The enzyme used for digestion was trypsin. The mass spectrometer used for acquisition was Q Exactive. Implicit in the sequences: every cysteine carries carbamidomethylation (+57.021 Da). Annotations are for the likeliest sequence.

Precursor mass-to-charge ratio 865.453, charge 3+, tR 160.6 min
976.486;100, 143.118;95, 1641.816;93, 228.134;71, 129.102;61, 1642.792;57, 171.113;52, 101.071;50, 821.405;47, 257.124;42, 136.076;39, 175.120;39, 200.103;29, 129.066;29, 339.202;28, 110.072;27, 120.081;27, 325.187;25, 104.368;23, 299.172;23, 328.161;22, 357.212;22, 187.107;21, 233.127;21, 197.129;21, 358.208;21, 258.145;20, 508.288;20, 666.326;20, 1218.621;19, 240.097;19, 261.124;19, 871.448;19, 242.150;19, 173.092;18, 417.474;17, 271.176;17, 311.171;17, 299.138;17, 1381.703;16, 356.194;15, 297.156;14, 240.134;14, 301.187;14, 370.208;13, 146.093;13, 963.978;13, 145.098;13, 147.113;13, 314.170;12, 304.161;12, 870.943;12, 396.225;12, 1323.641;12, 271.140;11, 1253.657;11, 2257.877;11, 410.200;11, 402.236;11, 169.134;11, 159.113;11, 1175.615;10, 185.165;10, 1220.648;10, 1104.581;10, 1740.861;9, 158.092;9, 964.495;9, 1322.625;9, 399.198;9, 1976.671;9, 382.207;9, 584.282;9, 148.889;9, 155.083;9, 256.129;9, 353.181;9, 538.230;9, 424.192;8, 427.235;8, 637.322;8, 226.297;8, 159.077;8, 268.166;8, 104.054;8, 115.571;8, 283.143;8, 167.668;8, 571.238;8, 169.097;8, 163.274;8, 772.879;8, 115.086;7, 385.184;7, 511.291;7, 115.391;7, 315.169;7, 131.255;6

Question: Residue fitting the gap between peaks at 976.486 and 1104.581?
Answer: The residue mass of lysine (K) is 128.095, which matches the gap of 128.095.

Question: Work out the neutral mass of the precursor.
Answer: Computed: 2593.337 Da. Method: (m/z − 1.00728) × 3.

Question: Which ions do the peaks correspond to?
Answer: 101.071 is imm(Q); 136.076 is imm(Y); 143.118 is a2; 158.092 is y1-NH3; 171.113 is b2; 175.120 is y1; 228.134 is b3; 240.134 is internal GLS-H2O; 242.150 is internal AGL; 257.124 is internal GAQ; 258.145 is internal GLS; 271.140 is internal AQA; 271.176 is a4; 299.172 is b4; 328.161 is internal GAQA; 356.194 is internal VGAQ; 357.212 is internal GLSV; 370.208 is internal QAGL; 410.200 is b5-NH3; 427.235 is b5; 508.288 is y4; 538.230 is internal PYYN; 637.322 is y5; 666.326 is internal PYYNK; 772.879 is y12^2; 821.405 is y13^2; 870.943 is y14^2; 871.448 is y14^2 isotope; 963.978 is y16^2; 976.486 is y8; 1104.581 is y9; 1175.615 is y21-NH3^2; 1218.621 is y10; 1253.657 is y23-NH3^2; 1381.703 is y11; 1641.816 is y13; 1740.861 is y14

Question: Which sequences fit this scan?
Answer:
- AVGAQAGLSVVPYYNKPNQEGIYR [0.99]

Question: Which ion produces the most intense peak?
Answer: That peak, m/z 976.486, is y8: the last 8 residues (PNQEGIYR), charge 1+.

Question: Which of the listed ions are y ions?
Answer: y1, y4, y5, y8, y9, y10, y11, y12, y13, y14 and y16.